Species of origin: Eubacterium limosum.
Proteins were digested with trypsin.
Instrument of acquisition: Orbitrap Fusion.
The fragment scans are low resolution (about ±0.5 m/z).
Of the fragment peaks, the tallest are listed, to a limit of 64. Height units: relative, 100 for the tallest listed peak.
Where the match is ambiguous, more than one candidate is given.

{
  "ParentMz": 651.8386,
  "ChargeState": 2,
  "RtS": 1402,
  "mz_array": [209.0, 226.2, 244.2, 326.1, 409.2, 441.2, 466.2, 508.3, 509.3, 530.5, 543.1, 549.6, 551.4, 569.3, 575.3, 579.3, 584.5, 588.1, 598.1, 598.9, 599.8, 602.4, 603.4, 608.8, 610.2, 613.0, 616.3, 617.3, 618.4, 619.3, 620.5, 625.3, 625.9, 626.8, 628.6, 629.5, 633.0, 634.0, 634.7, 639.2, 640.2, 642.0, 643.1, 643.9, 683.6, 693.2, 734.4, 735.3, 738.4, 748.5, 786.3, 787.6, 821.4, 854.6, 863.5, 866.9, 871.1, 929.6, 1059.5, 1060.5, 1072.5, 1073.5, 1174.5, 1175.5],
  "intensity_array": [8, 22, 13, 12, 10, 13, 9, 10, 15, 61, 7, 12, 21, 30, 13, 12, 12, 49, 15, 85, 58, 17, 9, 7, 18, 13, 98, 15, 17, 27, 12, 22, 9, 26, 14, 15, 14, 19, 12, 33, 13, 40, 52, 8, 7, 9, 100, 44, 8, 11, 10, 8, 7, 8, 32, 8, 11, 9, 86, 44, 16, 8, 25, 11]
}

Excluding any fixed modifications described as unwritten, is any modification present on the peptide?
None.

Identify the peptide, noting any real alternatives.
  KDPVEPEVAYR | secure, 99%

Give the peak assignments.
b2-H2O+ = 226.2, b2+ = 244.2, y3+ = 409.2, y4+ = 508.3, y9++ = 530.5, b5-H2O+ = 551.4, b5+ = 569.3, y10++ = 588.1, y5-H2O+ = 619.3, y5-H2O+ M+1 = 620.5, precursor-H2O++ = 643.1, y6+ = 734.4, y6+ M+1 = 735.3, y7+ = 863.5, y9+ = 1059.5, y9+ M+1 = 1060.5, y10+ = 1174.5, y10+ M+1 = 1175.5

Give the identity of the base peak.
The m/z 734.4 peak is y6+, meaning the last 6 residues (PEVAYR), charge 1+.

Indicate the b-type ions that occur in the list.
b2 and b5.